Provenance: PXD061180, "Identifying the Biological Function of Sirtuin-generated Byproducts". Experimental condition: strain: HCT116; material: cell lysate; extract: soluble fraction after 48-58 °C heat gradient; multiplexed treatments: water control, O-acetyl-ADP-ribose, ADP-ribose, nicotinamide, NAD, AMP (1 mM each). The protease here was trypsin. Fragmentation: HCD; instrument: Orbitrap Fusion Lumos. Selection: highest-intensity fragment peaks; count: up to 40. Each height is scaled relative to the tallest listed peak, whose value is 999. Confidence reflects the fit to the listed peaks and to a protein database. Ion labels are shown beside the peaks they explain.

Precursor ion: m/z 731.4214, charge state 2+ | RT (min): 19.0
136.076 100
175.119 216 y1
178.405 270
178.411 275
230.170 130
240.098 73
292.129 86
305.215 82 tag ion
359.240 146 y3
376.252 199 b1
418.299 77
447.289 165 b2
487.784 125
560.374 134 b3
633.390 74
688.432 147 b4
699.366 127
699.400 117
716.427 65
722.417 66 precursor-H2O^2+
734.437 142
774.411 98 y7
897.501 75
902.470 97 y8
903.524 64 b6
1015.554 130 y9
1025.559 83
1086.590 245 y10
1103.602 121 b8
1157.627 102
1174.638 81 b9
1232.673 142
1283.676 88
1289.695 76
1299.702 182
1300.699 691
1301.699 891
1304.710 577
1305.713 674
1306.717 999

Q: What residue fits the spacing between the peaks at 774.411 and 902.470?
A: The observed gap, 128.059, agrees with the residue mass of glutamine (Q), 128.059.

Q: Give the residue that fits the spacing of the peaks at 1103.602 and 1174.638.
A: The gap amounts to 71.036; the matching residue is alanine (A) at residue mass 71.037.

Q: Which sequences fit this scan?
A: (+304.21)-AALQSQAEALR
Match confidence: 99%
Also possible: none close